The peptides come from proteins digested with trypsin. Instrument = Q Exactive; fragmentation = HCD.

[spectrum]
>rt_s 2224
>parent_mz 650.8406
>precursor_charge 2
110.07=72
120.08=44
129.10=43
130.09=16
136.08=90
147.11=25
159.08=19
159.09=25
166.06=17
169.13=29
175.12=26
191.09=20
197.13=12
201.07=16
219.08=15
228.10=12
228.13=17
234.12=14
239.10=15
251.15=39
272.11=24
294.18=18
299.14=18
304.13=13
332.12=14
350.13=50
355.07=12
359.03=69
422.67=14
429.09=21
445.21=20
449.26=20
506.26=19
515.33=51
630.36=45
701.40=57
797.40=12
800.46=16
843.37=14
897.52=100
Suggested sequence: MSANPVAN(deam)GGLLR - 0.99
Chemical formula: C54H93N17O18S
Theoretical neutral mass: 1299.6605 Da
Precursor mass error: +4.7 ppm
Matched intensity: 36%
Backbone bonds with an ion: 8 of 12
Source protein: Phosphoketolase (BJF96_g5862, A0A2J8DGH6)
Protein's organism: Verticillium dahliae
Residues the ladder does not order: M1-S2, A3-N4, G10-L12
Interpreted peaks:
y1	175.12
y5	515.33
y6	630.36
y7	701.40
y8	800.46
y9	897.52
y9++	449.26
b2	219.08
b9	843.37
b2-H2O	201.07
b3-H2O	272.11
a2	191.09
int GGL	228.13